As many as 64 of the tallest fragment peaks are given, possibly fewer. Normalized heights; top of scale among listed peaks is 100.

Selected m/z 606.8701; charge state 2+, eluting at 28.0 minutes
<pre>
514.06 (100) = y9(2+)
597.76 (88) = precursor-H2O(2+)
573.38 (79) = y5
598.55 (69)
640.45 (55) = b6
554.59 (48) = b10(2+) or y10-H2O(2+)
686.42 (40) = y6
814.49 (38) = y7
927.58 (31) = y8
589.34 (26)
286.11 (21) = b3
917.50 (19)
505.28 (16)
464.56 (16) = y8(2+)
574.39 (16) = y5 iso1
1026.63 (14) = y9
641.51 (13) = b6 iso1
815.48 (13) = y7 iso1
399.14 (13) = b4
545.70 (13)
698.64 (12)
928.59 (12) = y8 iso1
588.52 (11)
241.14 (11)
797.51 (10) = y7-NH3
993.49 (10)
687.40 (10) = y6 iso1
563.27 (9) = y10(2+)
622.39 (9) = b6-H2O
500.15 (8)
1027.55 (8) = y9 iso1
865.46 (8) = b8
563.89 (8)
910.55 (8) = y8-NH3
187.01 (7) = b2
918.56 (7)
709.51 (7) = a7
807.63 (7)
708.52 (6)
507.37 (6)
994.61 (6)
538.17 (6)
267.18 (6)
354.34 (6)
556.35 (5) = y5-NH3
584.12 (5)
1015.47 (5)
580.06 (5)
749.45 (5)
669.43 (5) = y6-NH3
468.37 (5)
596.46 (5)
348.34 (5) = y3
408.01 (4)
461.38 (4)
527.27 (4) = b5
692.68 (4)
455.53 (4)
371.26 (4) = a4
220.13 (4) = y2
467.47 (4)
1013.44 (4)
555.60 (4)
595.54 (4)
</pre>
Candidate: SVVIKIPQKNS, probability 99%
PTMs: none
Monoisotopic mass: 1211.7238 Da
Intensity explained: 69%
Backbone bonds with an ion: 8 of 10
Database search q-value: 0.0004
Observed mass: 1211.726 Da

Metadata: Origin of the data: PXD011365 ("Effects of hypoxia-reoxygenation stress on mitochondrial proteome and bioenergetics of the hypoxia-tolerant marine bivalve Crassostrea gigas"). Sample from Magallana gigas. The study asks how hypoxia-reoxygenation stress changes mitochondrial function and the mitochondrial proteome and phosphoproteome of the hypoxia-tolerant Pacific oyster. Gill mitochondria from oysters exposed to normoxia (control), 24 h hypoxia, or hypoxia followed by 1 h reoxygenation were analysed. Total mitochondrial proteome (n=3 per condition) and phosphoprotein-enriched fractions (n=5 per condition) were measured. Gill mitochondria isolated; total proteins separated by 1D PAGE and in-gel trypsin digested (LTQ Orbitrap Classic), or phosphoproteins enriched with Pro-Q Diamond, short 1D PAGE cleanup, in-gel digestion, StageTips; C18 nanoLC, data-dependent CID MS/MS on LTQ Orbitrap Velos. Sample conditions: material: gill mitochondria. Digestion of the proteins employed trypsin. Peptide fragmentation: CID. Low-resolution MS/MS; allow 0.5 m/z on fragment masses.